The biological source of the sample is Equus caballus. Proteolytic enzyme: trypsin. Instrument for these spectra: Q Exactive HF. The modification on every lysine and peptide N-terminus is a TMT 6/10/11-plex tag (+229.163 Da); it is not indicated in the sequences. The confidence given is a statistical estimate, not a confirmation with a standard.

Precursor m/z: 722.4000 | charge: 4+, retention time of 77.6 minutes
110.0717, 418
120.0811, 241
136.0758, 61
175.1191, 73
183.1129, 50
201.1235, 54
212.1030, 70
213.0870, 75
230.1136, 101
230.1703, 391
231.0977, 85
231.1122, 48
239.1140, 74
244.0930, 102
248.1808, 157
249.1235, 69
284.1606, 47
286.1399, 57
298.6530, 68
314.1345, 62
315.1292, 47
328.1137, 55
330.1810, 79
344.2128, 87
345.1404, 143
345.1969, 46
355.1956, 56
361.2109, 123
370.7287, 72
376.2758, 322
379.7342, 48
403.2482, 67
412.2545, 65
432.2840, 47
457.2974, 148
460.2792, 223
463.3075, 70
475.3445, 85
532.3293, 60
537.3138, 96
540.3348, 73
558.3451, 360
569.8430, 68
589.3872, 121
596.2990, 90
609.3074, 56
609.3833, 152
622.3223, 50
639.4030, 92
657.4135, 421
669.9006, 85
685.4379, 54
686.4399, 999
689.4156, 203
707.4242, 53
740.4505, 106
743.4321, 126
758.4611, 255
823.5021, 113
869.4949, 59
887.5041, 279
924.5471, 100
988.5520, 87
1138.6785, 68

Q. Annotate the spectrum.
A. 376.28 is y1+ +K | 475.34 is y2+ +V | 589.39 is y3+ +N | 686.44 is y4+ +P | 823.50 is y5+ +H | 412.25 is y5++ | 924.55 is y6+ +T | 1138.68 is y8+ +TL | 569.84 is y8++ | 669.90 is y10++ +TV | 743.43 is y11++ +F | 344.21 is b1+ +N | 457.30 is b2+ +L | 558.35 is b3+ +T | 657.41 is b4+ +V | 758.46 is b5+ +T | 887.50 is b6+ +E | 988.55 is b7+ +T | 540.33 is b3-H2O+ | 639.40 is b4-H2O+ | 740.45 is b5-H2O+ | 869.49 is b6-H2O+ | 183.11 is int TV-H2O | 201.12 is int TV | 212.10 is int PN | 213.09 is int TE-H2O | 230.11 is int TQ | 231.10 is int TE | 231.11 is int FT-H2O | 239.11 is int TH | 244.09 is int QD | 249.12 is int FT | 286.14 is int DAV | 315.13 is int QDA | 345.14 is int TQD | 110.07 is imm H | 120.08 is imm F | 230.17 is cleaved tag

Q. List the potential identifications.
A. NLTVTETQDAVFTVTLTHPNVK (99%)

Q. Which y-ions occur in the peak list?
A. y1, y2, y3, y4, y5, y6, y8, y10 and y11.

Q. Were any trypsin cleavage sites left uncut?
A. No missed cleavages.

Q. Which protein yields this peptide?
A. Titin (TTN, A0A5F5PKC5), residues 2574 to 2595.

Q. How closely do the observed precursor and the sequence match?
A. The calculated m/z comes out at 722.4049, for an error of -6.8 ppm.